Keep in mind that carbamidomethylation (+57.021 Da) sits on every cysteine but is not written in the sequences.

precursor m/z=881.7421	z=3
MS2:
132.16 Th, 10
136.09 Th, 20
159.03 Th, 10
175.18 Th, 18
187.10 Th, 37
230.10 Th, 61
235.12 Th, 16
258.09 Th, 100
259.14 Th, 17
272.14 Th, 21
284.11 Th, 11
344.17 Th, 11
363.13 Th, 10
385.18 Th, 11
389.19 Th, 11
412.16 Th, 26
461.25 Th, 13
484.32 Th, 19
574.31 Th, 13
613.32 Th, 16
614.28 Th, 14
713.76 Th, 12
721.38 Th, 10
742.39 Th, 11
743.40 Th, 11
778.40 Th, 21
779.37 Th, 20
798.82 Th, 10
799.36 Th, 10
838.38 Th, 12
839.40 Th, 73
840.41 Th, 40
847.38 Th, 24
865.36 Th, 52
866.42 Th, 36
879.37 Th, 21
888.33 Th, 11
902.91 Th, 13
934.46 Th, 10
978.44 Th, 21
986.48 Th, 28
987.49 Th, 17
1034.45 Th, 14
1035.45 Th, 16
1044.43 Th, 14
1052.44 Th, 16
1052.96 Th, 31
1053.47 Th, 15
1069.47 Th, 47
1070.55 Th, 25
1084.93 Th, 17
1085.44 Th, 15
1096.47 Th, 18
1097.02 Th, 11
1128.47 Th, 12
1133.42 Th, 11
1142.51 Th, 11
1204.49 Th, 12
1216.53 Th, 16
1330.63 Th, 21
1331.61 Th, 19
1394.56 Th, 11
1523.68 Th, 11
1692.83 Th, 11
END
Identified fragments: 175.18 y1; 272.14 y2; 385.18 y3; 484.32 y4; 613.32 y5; 742.39 y6; 839.40 y7; 986.48 y8; 1133.42 y9; 1394.56 y11; 879.37 y14++; 1084.93 y18++; 1128.47 y19++; 258.09 b2; 389.19 b3; 902.91 b15++; 230.10 a2; 159.03 Imm-W; 840.41 y7 M+1; 987.49 y8 M+1
Match: AWMSPADQPHQNFM[Oxidation]FPEEVLPR
Confidence in the match: very strong
Also possible: n/a
Modifications: oxidation on M14 | Calculated monoisotopic mass: 2642.2046 Da | Matched intensity: 40% | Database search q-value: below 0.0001 | Protein match: Photosystem II D2 protein (psbD, Q116J3) | Location: 327-348 | Protein's organism: Trichodesmium erythraeum | Measured neutral mass: 2642.204 Da | Residues whose order the peaks leave open: A1-W2, P5-Q8, P9-Q11, N12-F13

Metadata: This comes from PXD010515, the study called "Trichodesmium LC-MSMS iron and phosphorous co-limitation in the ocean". The analysed material came from Trichodesmium erythraeum IMS101. Protease for the digest: trypsin. Acquisition instrument: Orbitrap Fusion. Fragments were measured at unit resolution, so match them within 0.5 m/z.